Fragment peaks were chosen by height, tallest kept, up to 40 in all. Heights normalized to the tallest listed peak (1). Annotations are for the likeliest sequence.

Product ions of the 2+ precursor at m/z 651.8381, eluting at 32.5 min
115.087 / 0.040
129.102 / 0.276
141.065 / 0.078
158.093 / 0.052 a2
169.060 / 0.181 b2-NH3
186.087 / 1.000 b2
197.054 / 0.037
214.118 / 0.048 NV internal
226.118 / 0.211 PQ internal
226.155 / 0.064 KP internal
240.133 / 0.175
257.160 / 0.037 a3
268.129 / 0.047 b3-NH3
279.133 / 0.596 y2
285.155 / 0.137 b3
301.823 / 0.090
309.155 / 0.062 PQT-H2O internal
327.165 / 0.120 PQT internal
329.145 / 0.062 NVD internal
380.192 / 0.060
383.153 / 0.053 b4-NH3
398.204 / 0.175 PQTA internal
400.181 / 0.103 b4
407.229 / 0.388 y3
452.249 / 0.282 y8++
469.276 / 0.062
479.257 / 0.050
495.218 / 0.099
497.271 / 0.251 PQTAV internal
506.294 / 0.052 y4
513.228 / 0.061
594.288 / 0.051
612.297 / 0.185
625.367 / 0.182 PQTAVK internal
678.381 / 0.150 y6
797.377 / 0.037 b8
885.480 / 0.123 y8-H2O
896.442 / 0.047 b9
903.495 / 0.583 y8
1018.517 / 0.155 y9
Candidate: ANVDPQTAVKPY
ID confidence: 0.99
Alternatives: none
Elemental formula: C58H91N15O19 | Monoisotopic mass: 1301.6616 Da | Protein: cysteine--tRNA ligase (SMACR_03362, A0A8S8ZV43) | Organism: Sordaria macrospora | Residues the ladder does not order: A1-N2, P5-Q6, T7-A8, P11-Y12

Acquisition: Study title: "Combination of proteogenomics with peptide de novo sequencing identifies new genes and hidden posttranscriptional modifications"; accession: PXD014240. Species of origin: Sordaria macrospora. The sample was digested using trypsin.